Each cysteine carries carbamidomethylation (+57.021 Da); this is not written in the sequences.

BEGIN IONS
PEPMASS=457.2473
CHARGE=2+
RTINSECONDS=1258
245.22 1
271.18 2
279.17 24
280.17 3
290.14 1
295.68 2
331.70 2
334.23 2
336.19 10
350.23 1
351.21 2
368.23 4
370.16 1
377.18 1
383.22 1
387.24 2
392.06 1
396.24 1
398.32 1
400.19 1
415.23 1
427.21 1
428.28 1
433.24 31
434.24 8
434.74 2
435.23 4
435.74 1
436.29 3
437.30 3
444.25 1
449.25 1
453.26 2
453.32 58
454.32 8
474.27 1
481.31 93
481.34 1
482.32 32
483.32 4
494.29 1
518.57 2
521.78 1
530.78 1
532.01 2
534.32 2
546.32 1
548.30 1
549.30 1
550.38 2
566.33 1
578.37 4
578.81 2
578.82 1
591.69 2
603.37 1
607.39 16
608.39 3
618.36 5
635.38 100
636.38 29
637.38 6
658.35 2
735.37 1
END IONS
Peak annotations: [(279.17, "y2"), (336.19, "y3"), (433.24, "y4"), (271.18, "b3"), (368.23, "b4"), (481.31, "b5"), (578.37, "b6"), (635.38, "b7"), (618.36, "b7-NH3"), (607.39, "a7"), (434.24, "y4 isotope"), (636.38, "b7 isotope")]
Top candidate: RGGPLPGPY
Estimated probability: 0.70
Runners-up: RVGPAPGPY (confidence 0.30)
Measured neutral mass: 912.480 Da

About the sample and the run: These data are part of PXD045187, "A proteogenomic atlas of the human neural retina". The sample material stems from Homo sapiens. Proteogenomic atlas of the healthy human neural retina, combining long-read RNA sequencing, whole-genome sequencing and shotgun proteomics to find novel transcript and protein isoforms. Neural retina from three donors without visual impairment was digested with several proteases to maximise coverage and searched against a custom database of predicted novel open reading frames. Recorded for this sample: material: neural retina; clinical group: healthy (no visual impairment). Enzyme used for proteolysis: chymotrypsin. These spectra were measured on timsTOF Pro 2. Expect fragment mass errors of up to 0.5 m/z.